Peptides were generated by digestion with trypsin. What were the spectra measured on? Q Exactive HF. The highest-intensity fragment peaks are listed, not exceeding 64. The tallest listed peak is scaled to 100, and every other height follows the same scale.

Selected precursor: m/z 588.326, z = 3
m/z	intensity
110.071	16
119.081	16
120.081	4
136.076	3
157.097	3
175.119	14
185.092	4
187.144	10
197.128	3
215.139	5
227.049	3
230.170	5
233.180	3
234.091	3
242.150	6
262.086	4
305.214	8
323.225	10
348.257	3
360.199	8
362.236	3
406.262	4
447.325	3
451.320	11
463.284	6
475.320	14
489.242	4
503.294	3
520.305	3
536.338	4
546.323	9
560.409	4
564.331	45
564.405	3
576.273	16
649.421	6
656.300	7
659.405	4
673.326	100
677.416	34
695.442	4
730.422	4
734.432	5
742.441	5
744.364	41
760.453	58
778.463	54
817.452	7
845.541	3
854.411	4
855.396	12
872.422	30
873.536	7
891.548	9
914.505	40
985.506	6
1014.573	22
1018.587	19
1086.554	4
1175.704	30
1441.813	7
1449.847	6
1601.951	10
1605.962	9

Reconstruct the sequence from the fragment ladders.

The neutral mass of the precursor (m/z 588.326, 3+) is 1761.956 Da.

y-ion ladder, read starting at the C-terminus, from H2O plus a proton (19.018):
y1 175.119: +156.101 = R
y3 360.199: +185.080 = maybe A + N, or G + Q; order not shown
y4 489.242: +129.043 = E
y5 576.273: +87.031 = S
y6 673.326: +97.053 = P
y7 744.364: +71.038 = A
y8 872.422: +128.058 = Q
y9 985.506: +113.084 = L/I
y10 1086.554: +101.048 = T
The gap from the last y ion to the whole peptide (MH+) is 676.41, which corresponds to an unassigned stretch

The b series is read from the N-terminus and starts from a proton (1.007):
b1 406.262: +405.255 = T with the terminal +304.21
b2 463.284: +57.022 = G
b3 564.331: +101.047 = T
b4 677.416: +113.085 = L/I
b5 778.463: +101.047 = T
b6 891.548: +113.085 = L/I

Putting the steps together: (+304.21)-TGTLTLQAPSE(185.080 Da)R. This is not a full sequence. Each L may be isoleucine.

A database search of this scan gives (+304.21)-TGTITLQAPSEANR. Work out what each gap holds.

185.080 = AN (calculated 185.080)
The peptide's calculated mass is 1761.955 Da.

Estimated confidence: very high, 99%
Assigned peaks: 157.097 (int(PS-CO)), 175.119 (y_1), 185.092 (int(PS)), 187.144 (int(TI-CO)), 197.128 (int(TI-H2O)), 215.139 (int(TI)), 242.150 (int(LQ)), 305.214 (tag ion), 360.199 (y_3), 406.262 (b_1), 463.284 (b_2), 489.242 (y_4), 536.338 (a_3), 546.323 (b_3-H2O), 564.331 (b_3), 576.273 (y_5), 649.421 (a_4), 656.300 (y_6-NH3), 659.405 (b_4-H2O), 673.326 (y_6), 677.416 (b_4), 744.364 (y_7), 760.453 (b_5-H2O), 778.463 (b_5), 854.411 (y_8-H2O), 855.396 (y_8-NH3), 872.422 (y_8), 873.536 (b_6-H2O), 891.548 (b_6), 985.506 (y_9), 1086.554 (y_10)